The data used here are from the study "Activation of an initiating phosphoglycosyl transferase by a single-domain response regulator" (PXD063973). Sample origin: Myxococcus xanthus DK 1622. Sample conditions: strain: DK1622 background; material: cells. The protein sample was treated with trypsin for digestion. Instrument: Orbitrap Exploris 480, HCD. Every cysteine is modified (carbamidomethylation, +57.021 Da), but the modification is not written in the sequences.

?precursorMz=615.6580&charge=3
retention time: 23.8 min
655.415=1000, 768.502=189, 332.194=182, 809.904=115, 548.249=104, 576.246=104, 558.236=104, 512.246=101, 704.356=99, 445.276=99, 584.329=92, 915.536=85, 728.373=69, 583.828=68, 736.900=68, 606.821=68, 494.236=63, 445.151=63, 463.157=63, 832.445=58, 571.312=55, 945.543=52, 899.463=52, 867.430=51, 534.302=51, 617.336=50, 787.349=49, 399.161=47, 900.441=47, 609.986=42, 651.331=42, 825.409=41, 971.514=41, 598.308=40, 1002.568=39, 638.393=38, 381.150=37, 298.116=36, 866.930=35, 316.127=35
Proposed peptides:
* DEKDADIILKDDLVSR, fairly high
PTMs: none | Error: -0.3 ppm | Matched intensity: 14% | Bond coverage: 6 of 15 | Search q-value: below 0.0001 | From protein: FHA domain protein (MXAN_2464, Q1D9I9) | Position in protein: 164-179 | Taxon: Myxococcus xanthus | Order not shown by the fragments: D1-E2, D4-I7, D11-R16
Fragment annotation: 704.36 -> y6, 736.90 -> y13(2+), 832.45 -> y7, 571.31 -> b10(2+), 945.54 -> y8, 534.30 -> y14(3+), 787.35 -> b7, 900.44 -> b8, 609.99 -> p-NH3(3+)